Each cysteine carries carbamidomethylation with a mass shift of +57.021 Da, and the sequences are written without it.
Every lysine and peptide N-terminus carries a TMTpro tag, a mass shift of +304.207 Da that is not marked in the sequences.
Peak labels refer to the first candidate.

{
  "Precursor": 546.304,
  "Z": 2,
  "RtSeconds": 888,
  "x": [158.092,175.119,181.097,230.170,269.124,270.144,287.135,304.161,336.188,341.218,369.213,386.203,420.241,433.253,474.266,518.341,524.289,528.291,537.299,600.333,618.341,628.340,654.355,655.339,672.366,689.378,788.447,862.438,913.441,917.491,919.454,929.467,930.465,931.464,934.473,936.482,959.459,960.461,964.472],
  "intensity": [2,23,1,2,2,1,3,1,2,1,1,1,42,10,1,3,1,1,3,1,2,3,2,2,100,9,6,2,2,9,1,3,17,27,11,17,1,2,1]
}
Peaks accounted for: {"175.12": "y1", "304.16": "y2", "474.27": "y4", "672.37": "y6", "420.24": "b1", "618.34": "b3", "689.38": "b4", "788.45": "b5", "917.49": "b6", "158.09": "y1-NH3", "287.14": "y2-NH3", "386.20": "y3-NH3", "654.36": "y6-H2O", "655.34": "y6-NH3", "600.33": "b3-H2O", "537.30": "precursor-H2O++", "270.14": "internal-PTA", "369.21": "internal-PTAV"}
Best candidate: DPTAVER
Probability correct: 0.95
Modifications: only the fixed ones | Monoisotopic mass: 1090.5943 Da | Matched intensity: 66% | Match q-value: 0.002 | Protein match: RUN and FYVE domain-containing protein 2 (Rufy2, Q8R4C2) | Residues: 5-11 | Protein's organism: Mus musculus | Order not shown by the fragments: P2-T3

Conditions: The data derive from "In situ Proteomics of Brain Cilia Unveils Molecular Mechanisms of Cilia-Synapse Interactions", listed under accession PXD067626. Biological source: Mus musculus. Recorded for this sample: extract: streptavidin-enriched biotinylated proteins; fraction: fraction 1. Digestion of the proteins employed trypsin. Fragment ions were generated by HCD.